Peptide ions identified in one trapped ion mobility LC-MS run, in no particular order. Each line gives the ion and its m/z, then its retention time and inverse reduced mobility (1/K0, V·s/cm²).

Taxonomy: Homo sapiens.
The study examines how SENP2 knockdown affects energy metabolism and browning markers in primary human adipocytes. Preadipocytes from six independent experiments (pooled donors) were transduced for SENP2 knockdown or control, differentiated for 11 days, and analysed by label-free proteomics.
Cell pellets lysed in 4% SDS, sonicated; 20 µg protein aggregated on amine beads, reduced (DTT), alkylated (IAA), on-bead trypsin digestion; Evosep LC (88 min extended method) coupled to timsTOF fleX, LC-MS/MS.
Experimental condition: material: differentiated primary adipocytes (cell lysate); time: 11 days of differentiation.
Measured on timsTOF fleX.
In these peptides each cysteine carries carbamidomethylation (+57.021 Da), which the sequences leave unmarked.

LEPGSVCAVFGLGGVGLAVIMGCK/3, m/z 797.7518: 80.4 min, 1/K0 1.066
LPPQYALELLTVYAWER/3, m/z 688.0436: 80.4 min, 1/K0 0.939
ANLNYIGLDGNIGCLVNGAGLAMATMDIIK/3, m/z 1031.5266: 80.6 min, 1/K0 1.223
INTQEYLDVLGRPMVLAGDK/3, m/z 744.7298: 59.2 min, 1/K0 0.866
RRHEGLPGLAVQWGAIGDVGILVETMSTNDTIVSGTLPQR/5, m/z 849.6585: 79.5 min, 1/K0 1.034
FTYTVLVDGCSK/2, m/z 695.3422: 37.2 min, 1/K0 0.957
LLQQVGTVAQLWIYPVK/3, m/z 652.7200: 74.6 min, 1/K0 0.895
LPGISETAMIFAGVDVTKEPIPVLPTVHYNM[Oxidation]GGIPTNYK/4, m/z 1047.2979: 77.4 min, 1/K0 1.092
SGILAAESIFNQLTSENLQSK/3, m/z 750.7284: 78.8 min, 1/K0 0.966
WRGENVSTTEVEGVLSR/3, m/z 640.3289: 35.2 min, 1/K0 0.814
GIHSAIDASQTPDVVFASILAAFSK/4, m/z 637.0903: 80.5 min, 1/K0 0.870
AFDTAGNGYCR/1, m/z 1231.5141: 8.9 min, 1/K0 1.505
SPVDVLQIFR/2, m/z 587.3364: 65.8 min, 1/K0 0.863
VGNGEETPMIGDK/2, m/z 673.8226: 12.2 min, 1/K0 0.934
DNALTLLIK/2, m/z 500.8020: 52.8 min, 1/K0 0.816
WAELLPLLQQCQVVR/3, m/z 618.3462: 72.8 min, 1/K0 0.823
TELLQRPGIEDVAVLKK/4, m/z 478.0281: 32.7 min, 1/K0 0.776
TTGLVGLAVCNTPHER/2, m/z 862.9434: 27.5 min, 1/K0 1.148
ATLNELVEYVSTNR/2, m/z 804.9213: 63.8 min, 1/K0 1.020
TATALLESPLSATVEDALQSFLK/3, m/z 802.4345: 81.2 min, 1/K0 1.018
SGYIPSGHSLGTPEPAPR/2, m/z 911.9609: 19.2 min, 1/K0 1.079
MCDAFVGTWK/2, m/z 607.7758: 38.2 min, 1/K0 0.880
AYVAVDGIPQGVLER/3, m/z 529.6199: 44.3 min, 1/K0 0.803
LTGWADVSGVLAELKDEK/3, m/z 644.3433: 71.1 min, 1/K0 0.916
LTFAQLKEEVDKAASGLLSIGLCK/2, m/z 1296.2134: 79.9 min, 1/K0 1.403
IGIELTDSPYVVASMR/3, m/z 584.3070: 56.3 min, 1/K0 0.839
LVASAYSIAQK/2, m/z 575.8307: 18.3 min, 1/K0 0.914
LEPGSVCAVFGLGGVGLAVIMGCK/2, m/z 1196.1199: 80.4 min, 1/K0 1.315
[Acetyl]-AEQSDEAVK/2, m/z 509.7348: 5.3 min, 1/K0 0.795
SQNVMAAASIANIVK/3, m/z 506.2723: 46.6 min, 1/K0 0.819
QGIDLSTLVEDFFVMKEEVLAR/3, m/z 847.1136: 80.9 min, 1/K0 1.051
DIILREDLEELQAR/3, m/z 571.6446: 49.9 min, 1/K0 0.809
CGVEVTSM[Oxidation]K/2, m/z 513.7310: 5.5 min, 1/K0 0.800
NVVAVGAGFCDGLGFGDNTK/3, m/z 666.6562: 49.4 min, 1/K0 0.932